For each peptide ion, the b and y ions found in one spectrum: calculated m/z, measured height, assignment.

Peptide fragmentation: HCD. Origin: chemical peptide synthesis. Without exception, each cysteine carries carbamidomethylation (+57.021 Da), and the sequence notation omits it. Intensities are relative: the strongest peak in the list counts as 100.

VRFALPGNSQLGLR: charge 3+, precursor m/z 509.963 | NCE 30
175.119, 8 (y1)
237.645, 1 (b4^2)
256.177, 2 (b2)
288.203, 2 (y2)
294.187, 1 (b5^2)
337.203, 1 (y6^2)
342.713, 3 (b6^2)
345.224, 38 (y3)
371.224, 1 (b7^2)
403.245, 2 (b3)
428.245, 3 (b8^2)
458.309, 45 (y4)
471.262, 31 (y9^2)
471.761, 19 (b9^2)
474.282, 28 (b4)
586.367, 19 (y5)
587.366, 100 (b5)
592.333, 1 (b11^2)
673.399, 18 (y6)
741.441, 15 (b7)
787.442, 8 (y7)
844.464, 12 (y8)
855.484, 10 (b8)
941.516, 5 (y9)
942.516, 5 (b9)
1070.574, 3 (b10)

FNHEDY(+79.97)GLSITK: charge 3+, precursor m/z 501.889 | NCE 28
147.113, 46 (y1)
224.642, 3 (y4^2)
248.160, 62 (y2)
262.119, 3 (b2)
322.127, 10 (b5^2)
361.245, 14 (y3)
399.178, 6 (b3)
443.642, 6 (b6^2)
448.277, 100 (y4)
528.220, 4 (b4)
561.361, 17 (y5)
618.382, 38 (y6)
621.774, 13 (y10^2)
643.247, 25 (b5)
678.795, 38 (y11^2)
861.412, 11 (y7)
886.277, 6 (b6)
943.298, 62 (b7)
1056.382, 12 (b8)
1143.414, 3 (b9)

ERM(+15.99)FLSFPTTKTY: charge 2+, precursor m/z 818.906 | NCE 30
182.081, 9 (y1)
283.129, 25 (y2)
286.151, 6 (b2)
411.224, 37 (y3)
433.186, 3 (b3)
464.223, 4 (b7^2)
512.271, 16 (y4)
512.750, 3 (b8^2)
563.273, 3 (b9^2)
580.255, 3 (b4)
613.319, 4 (y5)
677.845, 10 (b11^2)
693.339, 24 (b5)
710.372, 57 (y6)
728.369, 90 (b12^2)
754.384, 9 (y12^2)
780.371, 24 (b6)
857.440, 9 (y7)
927.439, 100 (b7)
944.472, 6 (y8)
1125.540, 28 (b9)
1226.587, 39 (b10)
1354.682, 10 (b11)

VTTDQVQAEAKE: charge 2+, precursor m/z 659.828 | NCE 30
148.060, 8 (y1)
201.123, 91 (b2)
276.155, 57 (y2)
302.171, 1 (b3)
347.193, 60 (y3)
417.198, 16 (b4)
451.733, 5 (y8^2)
476.235, 30 (y4)
509.246, 12 (y9^2)
545.257, 24 (b5)
547.272, 63 (y5)
559.770, 14 (y10^2)
610.294, 15 (y11^2)
644.325, 14 (b6)
675.331, 69 (y6)
774.399, 58 (y7)
902.458, 30 (y8)
972.463, 4 (b9)
1017.485, 49 (y9)
1043.500, 3 (b10)
1118.532, 100 (y10)
1219.580, 27 (y11)

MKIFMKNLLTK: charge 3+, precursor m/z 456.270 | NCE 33
147.113, 86 (y1)
237.668, 2 (y4^2)
248.160, 100 (y2)
260.143, 56 (b2)
326.171, 8 (b5^2)
358.737, 10 (y6^2)
361.245, 45 (y3)
373.227, 28 (b3)
424.257, 27 (y7^2)
447.240, 4 (b7^2)
474.329, 31 (y4)
497.791, 92 (y8^2)
503.782, 5 (b8^2)
520.295, 27 (b4)
554.333, 83 (y9^2)
560.324, 3 (b9^2)
588.372, 81 (y5)
618.381, 70 (y10^2)
651.336, 12 (b5)
716.466, 60 (y6)
779.431, 5 (b6)
847.507, 70 (y7)
994.575, 64 (y8)
1006.558, 3 (b8)
1107.659, 11 (y9)

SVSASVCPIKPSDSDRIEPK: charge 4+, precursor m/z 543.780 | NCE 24
187.108, 14 (b2)
244.166, 6 (y2)
274.140, 1 (b3)
422.730, 2 (y7^2)
547.947, 2 (y14^3)
572.286, 1 (y10^2)
580.970, 2 (y15^3)
609.980, 13 (y16^3)
633.660, 9 (y17^3)
662.670, 100 (y18^3)
741.402, 7 (y13^2)
821.417, 6 (y14^2)
914.467, 3 (y16^2)

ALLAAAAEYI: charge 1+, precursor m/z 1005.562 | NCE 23
295.165, 3 (y2)
298.213, 4 (b3)
369.250, 9 (b4)
424.208, 1 (y3)
440.287, 29 (b5)
495.245, 1 (y4)
511.324, 58 (b6)
566.282, 7 (y5)
582.361, 56 (b7)
637.319, 8 (y6)
708.356, 5 (y7)
711.404, 100 (b8)
821.440, 2 (y8)
874.467, 67 (b9)

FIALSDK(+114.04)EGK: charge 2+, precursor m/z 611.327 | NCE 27
147.113, 1 (y1)
204.134, 3 (y2)
261.160, 33 (b2)
332.197, 25 (b3)
445.281, 2 (b4)
445.733, 2 (y7^2)
481.251, 9 (y8^2)
537.793, 4 (y9^2)
575.315, 6 (y4)
647.340, 2 (b6)
690.342, 7 (y5)
777.374, 40 (y6)
889.478, 1 (b7)
890.458, 25 (y7)
961.495, 100 (y8)
1018.520, 2 (b8)
1074.579, 3 (y9)

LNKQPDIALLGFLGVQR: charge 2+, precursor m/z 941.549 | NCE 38
175.119, 11 (y1)
228.134, 12 (b2)
303.178, 4 (y2)
356.229, 11 (b3)
402.246, 1 (y3)
459.267, 9 (y4)
484.288, 49 (b4)
572.352, 6 (y5)
719.420, 5 (y6)
776.441, 26 (y7)
889.525, 18 (y8)
1002.609, 14 (y9)
1073.647, 24 (y10)
1186.731, 31 (y11)
1301.758, 7 (y12)
1398.810, 100 (y13)
1526.869, 5 (y14)

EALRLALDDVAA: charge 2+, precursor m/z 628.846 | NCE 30
161.092, 34 (y2)
201.087, 3 (b2)
260.160, 1 (y3)
384.242, 1 (b7^2)
470.272, 2 (b4)
499.269, 22 (b9^2)
548.803, 5 (b10^2)
583.356, 2 (b5)
654.393, 8 (b6)
767.477, 7 (b7)
882.504, 7 (b8)
997.531, 100 (b9)
1096.600, 32 (b10)
1167.637, 1 (b11)

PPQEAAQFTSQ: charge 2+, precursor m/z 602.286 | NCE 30
147.076, 100 (y1)
234.108, 100 (y2)
323.171, 12 (b3)
335.156, 12 (y3)
452.214, 22 (b4)
482.225, 4 (y4)
523.251, 22 (b5)
594.288, 29 (b6)
610.283, 1 (y5)
722.347, 54 (b7)
869.415, 28 (b8)
970.463, 16 (b9)
1057.495, 7 (b10)

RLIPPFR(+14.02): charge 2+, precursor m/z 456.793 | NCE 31
189.135, 100 (y1)
240.668, 35 (b4^2)
265.658, 13 (y4^2)
270.192, 9 (b2)
289.195, 8 (b5^2)
383.277, 66 (b3)
433.256, 8 (y3)
480.329, 7 (b4)
530.309, 86 (y4)
577.382, 3 (b5)
643.393, 37 (y5)
724.450, 56 (b6)
756.477, 44 (y6)